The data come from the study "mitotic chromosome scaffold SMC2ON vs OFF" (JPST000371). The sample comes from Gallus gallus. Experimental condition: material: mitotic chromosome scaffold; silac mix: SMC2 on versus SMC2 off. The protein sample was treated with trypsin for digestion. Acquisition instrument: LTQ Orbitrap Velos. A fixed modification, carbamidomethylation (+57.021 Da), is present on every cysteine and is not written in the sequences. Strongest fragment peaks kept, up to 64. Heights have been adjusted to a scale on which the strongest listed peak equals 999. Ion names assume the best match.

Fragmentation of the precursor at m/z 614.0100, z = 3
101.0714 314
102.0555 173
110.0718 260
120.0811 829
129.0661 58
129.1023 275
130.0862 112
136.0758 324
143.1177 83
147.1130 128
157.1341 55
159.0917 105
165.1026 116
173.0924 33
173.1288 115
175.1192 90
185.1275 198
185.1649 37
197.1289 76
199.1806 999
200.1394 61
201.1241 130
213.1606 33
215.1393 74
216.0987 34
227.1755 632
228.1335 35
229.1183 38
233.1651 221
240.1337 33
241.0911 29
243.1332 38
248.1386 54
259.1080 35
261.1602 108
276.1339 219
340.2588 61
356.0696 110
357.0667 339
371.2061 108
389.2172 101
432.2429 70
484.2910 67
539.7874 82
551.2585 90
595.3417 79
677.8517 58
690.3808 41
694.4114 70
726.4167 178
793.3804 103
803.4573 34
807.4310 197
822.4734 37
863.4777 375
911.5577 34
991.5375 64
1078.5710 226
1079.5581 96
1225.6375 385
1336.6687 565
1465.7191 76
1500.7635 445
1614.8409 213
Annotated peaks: y1 +R(+10.01) at 185.1275, y2 +W at 371.2061, y3 +L at 484.2910, y5 +LE at 726.4167, y6 +H at 863.4777, y6^2 at 432.2429, y7 +Q at 991.5375, y8 +S at 1078.5710, y8^2 at 539.7874, y9 +F at 1225.6375, y11 +FQ at 1500.7635, y12^2 +L at 807.4310, b2 +LL at 227.1755, b3 +L at 340.2588, y10-17 at 1336.6687, a2 at 199.1806, int(LE-28) at 215.1393, int(SQ) at 216.0987, int(LF-28) at 233.1651, int(LE) at 243.1332, int(FQ-28) at 248.1386, int(LF) at 261.1602, int(FQ) at 276.1339, int(LFQ) at 389.2172, Imm-Q at 101.0714, Imm-E at 102.0555, Imm-H at 110.0718, Imm-F at 120.0811, Imm-W at 159.0917
What it could be:
1) LLLFQFSQHLELWR(+10.01) (almost certain)
Modified residues: a heavy SILAC label on R14; Explained intensity: 69%; Bond coverage: 10 of 13; Protein match: UTP4 small subunit processome component (UTP4, A0A8V0XWI9); Location: 340-353; Observed mass: 1839.008 Da